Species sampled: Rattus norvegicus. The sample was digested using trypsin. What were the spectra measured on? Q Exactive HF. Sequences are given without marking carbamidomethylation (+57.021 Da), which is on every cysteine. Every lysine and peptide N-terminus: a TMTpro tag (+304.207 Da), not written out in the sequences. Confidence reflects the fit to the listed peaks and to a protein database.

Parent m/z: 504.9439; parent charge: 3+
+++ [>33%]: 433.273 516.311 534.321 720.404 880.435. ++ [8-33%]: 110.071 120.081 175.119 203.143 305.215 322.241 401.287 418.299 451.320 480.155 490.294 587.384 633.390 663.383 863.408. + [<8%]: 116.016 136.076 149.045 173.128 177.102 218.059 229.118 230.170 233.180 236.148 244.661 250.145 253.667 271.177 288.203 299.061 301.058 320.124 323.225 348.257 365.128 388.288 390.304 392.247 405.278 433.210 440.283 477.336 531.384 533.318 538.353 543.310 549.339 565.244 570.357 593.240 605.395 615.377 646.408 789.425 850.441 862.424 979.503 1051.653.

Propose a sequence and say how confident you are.
1. QTVCGFDLLR (firm, 99%)

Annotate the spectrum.
175.12 is y1; 288.20 is y2; 401.29 is y3; 516.31 is y4; 663.38 is y5; 720.40 is y6; 880.44 is y7; 979.50 is y8; 433.27 is b1; 534.32 is b2; 633.39 is b3; 850.44 is b5; 271.18 is y2-NH3; 250.15 is y4-NH3++; 862.42 is y7-H2O; 863.41 is y7-NH3; 615.38 is b3-H2O; 405.28 is a1; 605.40 is a3; 218.06 is internal-CG; 229.12 is internal-DL; 320.12 is internal-GFD; 365.13 is internal-CGF; 433.21 is internal-GFDL; 480.16 is internal-CGFD; 120.08 is immonium F; 305.22 is whole tag

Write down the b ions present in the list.
b1, b2, b3 and b5.

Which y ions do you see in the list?
y1, y2, y3, y4, y5, y6, y7 and y8.